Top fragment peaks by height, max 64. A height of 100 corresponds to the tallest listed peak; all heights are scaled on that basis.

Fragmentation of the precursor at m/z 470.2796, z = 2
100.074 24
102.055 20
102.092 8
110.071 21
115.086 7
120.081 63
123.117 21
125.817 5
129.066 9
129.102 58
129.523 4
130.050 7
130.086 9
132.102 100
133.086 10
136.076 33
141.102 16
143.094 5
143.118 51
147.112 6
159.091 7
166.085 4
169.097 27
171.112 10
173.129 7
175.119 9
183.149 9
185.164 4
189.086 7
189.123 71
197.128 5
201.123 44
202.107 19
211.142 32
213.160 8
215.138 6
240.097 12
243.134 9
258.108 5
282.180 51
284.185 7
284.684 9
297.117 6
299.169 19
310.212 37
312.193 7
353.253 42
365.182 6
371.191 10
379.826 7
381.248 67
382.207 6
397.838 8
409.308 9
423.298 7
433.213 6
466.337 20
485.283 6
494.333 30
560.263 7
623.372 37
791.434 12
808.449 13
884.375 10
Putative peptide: APLVLEQGL (confident)
PTMs: none | Calculated monoisotopic mass: 938.5437 Da | Error: +1.0 ppm | Matched intensity: 49% | Species: Mus musculus | Precursor neutral mass: 938.545 Da | Order taken from the database: A1-P2
Peak identities: y1 132.102, y2 189.123, b2 169.097, b3 282.180, b4 381.248, b5 494.333, b6 623.372, b8 808.449, y2-H2O 171.112, y3-H2O 299.169, b8-NH3 791.434, a2 141.102, a4 353.253, a5 466.337, internal PLV 310.212, internal LEQ 371.191, internal PLVL 423.298, imm. E 102.055

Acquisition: Sample source (organism): Mus musculus. Peptidomics of mouse enteroendocrine cells (FACS-purified NeuroD1/YFP-positive cells), gastrointestinal tissue and primary intestinal culture supernatants to identify novel gut-derived peptides. Designs include regional comparison along the gut, basal versus forskolin/IBMX/glucose-stimulated secretion, and lean versus high fat diet-fed mice. Selected candidate peptides were then tested in vivo for effects on glucose tolerance. The proteins underwent trypsin digestion. Measurements were performed with Q Exactive as the instrument.